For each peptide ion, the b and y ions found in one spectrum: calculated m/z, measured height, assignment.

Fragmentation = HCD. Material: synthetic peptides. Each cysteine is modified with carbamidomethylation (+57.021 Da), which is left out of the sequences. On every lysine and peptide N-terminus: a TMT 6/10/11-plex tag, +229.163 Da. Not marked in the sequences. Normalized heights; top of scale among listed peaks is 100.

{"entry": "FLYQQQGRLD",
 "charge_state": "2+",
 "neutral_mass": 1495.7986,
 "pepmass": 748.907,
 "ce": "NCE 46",
 "peakList": [
  {"mz": 134.045, "intensity": 2, "ion": "y1+"},
  {"mz": 247.129, "intensity": 9, "ion": "y2+"},
  {"mz": 377.239, "intensity": 94, "ion": "b1+"},
  {"mz": 403.230, "intensity": 5, "ion": "y3+"},
  {"mz": 460.251, "intensity": 6, "ion": "y4+"},
  {"mz": 490.323, "intensity": 100, "ion": "b2+"},
  {"mz": 588.310, "intensity": 4, "ion": "y5+"},
  {"mz": 653.386, "intensity": 62, "ion": "b3+"},
  {"mz": 716.369, "intensity": 7, "ion": "y6+"},
  {"mz": 781.445, "intensity": 32, "ion": "b4+"},
  {"mz": 844.427, "intensity": 8, "ion": "y7+"},
  {"mz": 909.503, "intensity": 9, "ion": "b5+"},
  {"mz": 1007.490, "intensity": 11, "ion": "y8+"},
  {"mz": 1120.575, "intensity": 10, "ion": "y9+"}
]}

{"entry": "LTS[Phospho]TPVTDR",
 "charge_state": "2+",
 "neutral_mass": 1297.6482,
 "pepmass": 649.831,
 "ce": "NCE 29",
 "peakList": [
  {"mz": 175.119, "intensity": 100, "ion": "y1+"},
  {"mz": 290.146, "intensity": 7, "ion": "y2+"},
  {"mz": 343.254, "intensity": 31, "ion": "b1+"},
  {"mz": 391.194, "intensity": 8, "ion": "y3+"},
  {"mz": 444.302, "intensity": 14, "ion": "b2+"},
  {"mz": 490.262, "intensity": 2, "ion": "y4+"},
  {"mz": 587.315, "intensity": 45, "ion": "y5+"},
  {"mz": 611.300, "intensity": 2, "ion": "b3+"},
  {"mz": 688.362, "intensity": 41, "ion": "y6+"},
  {"mz": 712.348, "intensity": 5, "ion": "b4+"},
  {"mz": 908.469, "intensity": 6, "ion": "b6+"},
  {"mz": 1124.544, "intensity": 11, "ion": "b8+"}
]}

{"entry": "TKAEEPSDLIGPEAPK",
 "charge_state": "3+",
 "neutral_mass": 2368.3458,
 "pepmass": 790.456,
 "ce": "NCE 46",
 "peakList": [
  {"mz": 237.168, "intensity": 4, "ion": "y2++"},
  {"mz": 331.218, "intensity": 6, "ion": "b1+"},
  {"mz": 344.742, "intensity": 5, "ion": "b2++"},
  {"mz": 376.276, "intensity": 34, "ion": "y1+"},
  {"mz": 380.260, "intensity": 6, "ion": "b3++"},
  {"mz": 444.781, "intensity": 26, "ion": "b4++"},
  {"mz": 473.328, "intensity": 100, "ion": "y2+"},
  {"mz": 509.303, "intensity": 27, "ion": "b5++"},
  {"mz": 544.366, "intensity": 19, "ion": "y3+"},
  {"mz": 557.829, "intensity": 8, "ion": "b6++"},
  {"mz": 601.345, "intensity": 7, "ion": "b7++"},
  {"mz": 658.859, "intensity": 67, "ion": "b8++"},
  {"mz": 673.408, "intensity": 5, "ion": "y4+"},
  {"mz": 688.476, "intensity": 8, "ion": "b2+"},
  {"mz": 715.401, "intensity": 2, "ion": "b9++"},
  {"mz": 759.513, "intensity": 6, "ion": "b3+"},
  {"mz": 770.461, "intensity": 6, "ion": "y5+"},
  {"mz": 827.482, "intensity": 8, "ion": "y6+"},
  {"mz": 888.555, "intensity": 10, "ion": "b4+"},
  {"mz": 940.567, "intensity": 1, "ion": "y7+"},
  {"mz": 1017.598, "intensity": 9, "ion": "b5+"},
  {"mz": 1316.710, "intensity": 9, "ion": "b8+"}
]}

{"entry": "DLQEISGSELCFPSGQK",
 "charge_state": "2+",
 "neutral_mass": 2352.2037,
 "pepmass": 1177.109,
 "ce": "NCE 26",
 "peakList": [
  {"mz": 345.197, "intensity": 38, "ion": "b1+"},
  {"mz": 376.276, "intensity": 41, "ion": "y1+"},
  {"mz": 458.281, "intensity": 21, "ion": "b2+"},
  {"mz": 504.334, "intensity": 7, "ion": "y2+"},
  {"mz": 561.356, "intensity": 16, "ion": "y3+"},
  {"mz": 586.340, "intensity": 29, "ion": "b3+"},
  {"mz": 648.388, "intensity": 6, "ion": "y4+"},
  {"mz": 715.382, "intensity": 69, "ion": "b4+"},
  {"mz": 745.441, "intensity": 100, "ion": "y5+"},
  {"mz": 828.466, "intensity": 44, "ion": "b5+"},
  {"mz": 892.509, "intensity": 28, "ion": "y6+"},
  {"mz": 915.498, "intensity": 23, "ion": "b6+"},
  {"mz": 972.520, "intensity": 10, "ion": "b7+"},
  {"mz": 1052.540, "intensity": 20, "ion": "y7+"},
  {"mz": 1059.552, "intensity": 11, "ion": "b8+"},
  {"mz": 1165.624, "intensity": 16, "ion": "y8+"},
  {"mz": 1188.595, "intensity": 23, "ion": "b9+"},
  {"mz": 1294.666, "intensity": 4, "ion": "y9+"},
  {"mz": 1301.679, "intensity": 13, "ion": "b10+"},
  {"mz": 1381.698, "intensity": 5, "ion": "y10+"},
  {"mz": 1438.720, "intensity": 11, "ion": "y11+"},
  {"mz": 1461.709, "intensity": 14, "ion": "b11+"},
  {"mz": 1525.752, "intensity": 17, "ion": "y12+"},
  {"mz": 1608.778, "intensity": 10, "ion": "b12+"},
  {"mz": 1638.836, "intensity": 4, "ion": "y13+"},
  {"mz": 1767.878, "intensity": 4, "ion": "y14+"}
]}

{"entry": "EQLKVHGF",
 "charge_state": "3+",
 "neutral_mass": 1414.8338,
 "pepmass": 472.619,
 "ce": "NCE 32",
 "peakList": [
  {"mz": 166.086, "intensity": 5, "ion": "y1+"},
  {"mz": 223.108, "intensity": 5, "ion": "y2+"},
  {"mz": 359.213, "intensity": 2, "ion": "b1+"},
  {"mz": 360.167, "intensity": 14, "ion": "y3+"},
  {"mz": 459.235, "intensity": 2, "ion": "y4+"},
  {"mz": 479.310, "intensity": 83, "ion": "b4++"},
  {"mz": 487.271, "intensity": 11, "ion": "b2+"},
  {"mz": 528.845, "intensity": 100, "ion": "b5++"},
  {"mz": 597.374, "intensity": 11, "ion": "b6++"},
  {"mz": 600.355, "intensity": 3, "ion": "b3+"},
  {"mz": 816.493, "intensity": 1, "ion": "y5+"}
]}

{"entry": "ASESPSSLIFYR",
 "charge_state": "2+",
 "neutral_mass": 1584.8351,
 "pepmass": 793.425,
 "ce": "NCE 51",
 "peakList": [
  {"mz": 175.119, "intensity": 78, "ion": "y1+"},
  {"mz": 301.207, "intensity": 58, "ion": "b1+"},
  {"mz": 338.182, "intensity": 16, "ion": "y2+"},
  {"mz": 388.239, "intensity": 46, "ion": "b2+"},
  {"mz": 485.251, "intensity": 9, "ion": "y3+"},
  {"mz": 517.282, "intensity": 87, "ion": "b3+"},
  {"mz": 598.335, "intensity": 5, "ion": "y4+"},
  {"mz": 604.314, "intensity": 100, "ion": "b4+"},
  {"mz": 701.367, "intensity": 4, "ion": "b5+"},
  {"mz": 788.399, "intensity": 24, "ion": "b6+"},
  {"mz": 798.451, "intensity": 3, "ion": "y6+"},
  {"mz": 875.431, "intensity": 21, "ion": "b7+"},
  {"mz": 885.483, "intensity": 2, "ion": "y7+"},
  {"mz": 988.515, "intensity": 2, "ion": "b8+"},
  {"mz": 1069.568, "intensity": 2, "ion": "y9+"}
]}

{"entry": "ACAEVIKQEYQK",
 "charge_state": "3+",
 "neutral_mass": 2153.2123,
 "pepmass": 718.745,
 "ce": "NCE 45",
 "peakList": [
  {"mz": 301.207, "intensity": 37, "ion": "b1+"},
  {"mz": 376.276, "intensity": 33, "ion": "y1+"},
  {"mz": 461.238, "intensity": 35, "ion": "b2+"},
  {"mz": 504.334, "intensity": 13, "ion": "y2+"},
  {"mz": 532.275, "intensity": 24, "ion": "b3+"},
  {"mz": 615.868, "intensity": 6, "ion": "b7++"},
  {"mz": 661.318, "intensity": 100, "ion": "b4+"},
  {"mz": 667.398, "intensity": 20, "ion": "y3+"},
  {"mz": 679.897, "intensity": 5, "ion": "b8++"},
  {"mz": 697.924, "intensity": 1, "ion": "y7++"},
  {"mz": 744.418, "intensity": 5, "ion": "b9++"},
  {"mz": 760.386, "intensity": 53, "ion": "b5+"},
  {"mz": 796.440, "intensity": 11, "ion": "y4+"},
  {"mz": 825.950, "intensity": 1, "ion": "b10++"},
  {"mz": 873.470, "intensity": 22, "ion": "b6+"},
  {"mz": 924.499, "intensity": 10, "ion": "y5+"},
  {"mz": 1281.757, "intensity": 2, "ion": "y6+"}
]}

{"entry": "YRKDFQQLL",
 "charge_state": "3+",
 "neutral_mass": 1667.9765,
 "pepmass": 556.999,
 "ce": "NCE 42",
 "peakList": [
  {"mz": 132.102, "intensity": 34, "ion": "y1+"},
  {"mz": 245.186, "intensity": 17, "ion": "y2+"},
  {"mz": 275.171, "intensity": 6, "ion": "b2++"},
  {"mz": 393.234, "intensity": 13, "ion": "b1+"},
  {"mz": 453.800, "intensity": 6, "ion": "b3++"},
  {"mz": 511.313, "intensity": 100, "ion": "b4++"},
  {"mz": 549.335, "intensity": 9, "ion": "b2+"},
  {"mz": 584.848, "intensity": 47, "ion": "b5++"},
  {"mz": 648.372, "intensity": 9, "ion": "y5+"},
  {"mz": 648.877, "intensity": 60, "ion": "b6++"},
  {"mz": 712.906, "intensity": 32, "ion": "b7++"}
]}

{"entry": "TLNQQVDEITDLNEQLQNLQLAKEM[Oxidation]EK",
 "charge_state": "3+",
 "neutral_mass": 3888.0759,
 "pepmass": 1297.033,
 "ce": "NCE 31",
 "peakList": [
  {"mz": 376.276, "intensity": 40, "ion": "y1+"},
  {"mz": 661.891, "intensity": 20, "ion": "y7++"},
  {"mz": 725.921, "intensity": 20, "ion": "y8++"},
  {"mz": 781.396, "intensity": 20, "ion": "y4+"},
  {"mz": 814.462, "intensity": 40, "ion": "b5+"},
  {"mz": 903.513, "intensity": 20, "ion": "y11++"},
  {"mz": 913.530, "intensity": 40, "ion": "b6+"},
  {"mz": 1024.085, "intensity": 40, "ion": "y13++"},
  {"mz": 1028.557, "intensity": 80, "ion": "b7+"},
  {"mz": 1145.627, "intensity": 40, "ion": "y15++"},
  {"mz": 1157.600, "intensity": 40, "ion": "b8+"},
  {"mz": 1202.170, "intensity": 80, "ion": "y16++"},
  {"mz": 1209.691, "intensity": 40, "ion": "y6+"},
  {"mz": 1270.684, "intensity": 100, "ion": "b9+"},
  {"mz": 1322.775, "intensity": 20, "ion": "y7+"},
  {"mz": 1486.759, "intensity": 40, "ion": "b11+"}
]}

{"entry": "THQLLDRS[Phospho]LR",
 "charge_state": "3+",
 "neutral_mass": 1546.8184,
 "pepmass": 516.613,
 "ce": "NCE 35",
 "peakList": [
  {"mz": 175.119, "intensity": 44, "ion": "y1+"},
  {"mz": 234.642, "intensity": 7, "ion": "b2++"},
  {"mz": 288.203, "intensity": 47, "ion": "y2+"},
  {"mz": 298.671, "intensity": 100, "ion": "b3++"},
  {"mz": 306.155, "intensity": 14, "ion": "y4++"},
  {"mz": 331.218, "intensity": 12, "ion": "b1+"},
  {"mz": 355.213, "intensity": 29, "ion": "b4++"},
  {"mz": 411.755, "intensity": 4, "ion": "b5++"},
  {"mz": 468.277, "intensity": 57, "ion": "b2+"},
  {"mz": 547.319, "intensity": 12, "ion": "b7++"},
  {"mz": 596.335, "intensity": 20, "ion": "b3+"},
  {"mz": 709.419, "intensity": 7, "ion": "b4+"},
  {"mz": 726.329, "intensity": 5, "ion": "y5+"},
  {"mz": 822.503, "intensity": 3, "ion": "b5+"},
  {"mz": 839.414, "intensity": 2, "ion": "y6+"},
  {"mz": 937.530, "intensity": 20, "ion": "b6+"}
]}